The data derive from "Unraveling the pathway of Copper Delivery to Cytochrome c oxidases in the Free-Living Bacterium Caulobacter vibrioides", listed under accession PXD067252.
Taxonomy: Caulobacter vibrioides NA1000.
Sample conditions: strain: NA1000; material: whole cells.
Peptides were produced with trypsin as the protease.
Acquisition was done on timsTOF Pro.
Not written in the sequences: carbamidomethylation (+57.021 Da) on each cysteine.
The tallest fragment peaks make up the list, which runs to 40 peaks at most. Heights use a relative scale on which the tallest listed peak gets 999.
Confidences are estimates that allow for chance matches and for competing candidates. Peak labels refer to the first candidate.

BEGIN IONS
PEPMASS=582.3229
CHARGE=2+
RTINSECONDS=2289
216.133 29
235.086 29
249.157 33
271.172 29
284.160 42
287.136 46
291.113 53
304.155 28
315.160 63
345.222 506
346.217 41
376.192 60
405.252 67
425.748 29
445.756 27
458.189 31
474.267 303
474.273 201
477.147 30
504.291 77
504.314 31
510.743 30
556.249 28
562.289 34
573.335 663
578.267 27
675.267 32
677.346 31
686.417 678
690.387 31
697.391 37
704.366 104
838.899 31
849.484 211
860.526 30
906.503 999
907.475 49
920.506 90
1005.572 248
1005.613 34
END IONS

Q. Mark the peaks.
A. 345.222 = y3 +GLR, 474.267 = y4 +E, 573.335 = y5 +V, 686.417 = y6 +L, 849.484 = y7 +Y, 906.503 = y8 +G, 1005.572 = y9 +V, 315.160 = b4, 690.387 = b7 +YLV, 271.172 = y2-NH3

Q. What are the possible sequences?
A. SAVGYLVEGLR
Match confidence: confident

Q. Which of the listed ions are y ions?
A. y3, y4, y5, y6, y7, y8 and y9.

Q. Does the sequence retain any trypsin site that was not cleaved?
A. There are none.

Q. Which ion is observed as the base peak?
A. The ion y8 gives the peak at m/z 906.503; it corresponds to the last 8 residues (GYLVEGLR), charge 1+.